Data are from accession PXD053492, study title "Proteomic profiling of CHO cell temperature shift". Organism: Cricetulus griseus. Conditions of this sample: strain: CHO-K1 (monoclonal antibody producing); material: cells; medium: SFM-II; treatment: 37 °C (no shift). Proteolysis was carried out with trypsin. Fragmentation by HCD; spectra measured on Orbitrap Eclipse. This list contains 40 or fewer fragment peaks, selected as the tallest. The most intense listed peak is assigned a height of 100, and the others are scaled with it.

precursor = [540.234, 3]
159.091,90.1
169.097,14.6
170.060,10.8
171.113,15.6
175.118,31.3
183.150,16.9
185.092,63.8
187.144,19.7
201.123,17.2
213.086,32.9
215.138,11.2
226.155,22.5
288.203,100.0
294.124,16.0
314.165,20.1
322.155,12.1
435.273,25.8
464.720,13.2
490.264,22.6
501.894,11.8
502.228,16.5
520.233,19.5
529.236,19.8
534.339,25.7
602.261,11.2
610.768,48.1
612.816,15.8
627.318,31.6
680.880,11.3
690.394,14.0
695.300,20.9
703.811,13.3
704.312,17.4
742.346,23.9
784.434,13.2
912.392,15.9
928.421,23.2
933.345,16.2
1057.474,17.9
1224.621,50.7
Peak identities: 175.118 (y1) | 288.203 (y2) | 490.264 (y4) | 627.318 (y5) | 314.165 (y5++) | 742.346 (y6) | 928.421 (y7) | 464.720 (y7++) | 1057.474 (y8) | 529.236 (y8++) | 610.768 (y9++) | 703.811 (y10++) | 501.894 (y11+++) | 213.086 (b2) | 520.233 (y8-H2O++) | 602.261 (y9-NH3++) | 695.300 (y10-NH3++) | 185.092 (a2) | 159.091 (W immonium) | 502.228 (y11+++ M+1) | 704.312 (y10++ M+1)
Proposed peptide: DPWYEWDHSDLR 0.99
Molecular formula: C74H95N19O23
Monoisotopic mass: 1617.6848 Da
Matched intensity: 65%
Backbone bonds with an ion: 10 of 11
Protein: NADH dehydrogenase [ubiquinone] 1 beta subcomplex subunit 8, mitochondrial (Ndufb8, A0A8C2LC04)
Location: 87-98
Organism: Cricetulus griseus
Probably co-isolated: AVPKPDLDSYVFLR, 3+, precursor 540.63. Ions: 171.113 (b2) | 435.273 (y3) | 534.339 (y4) | 784.434 (y6) | 1224.621 (y10)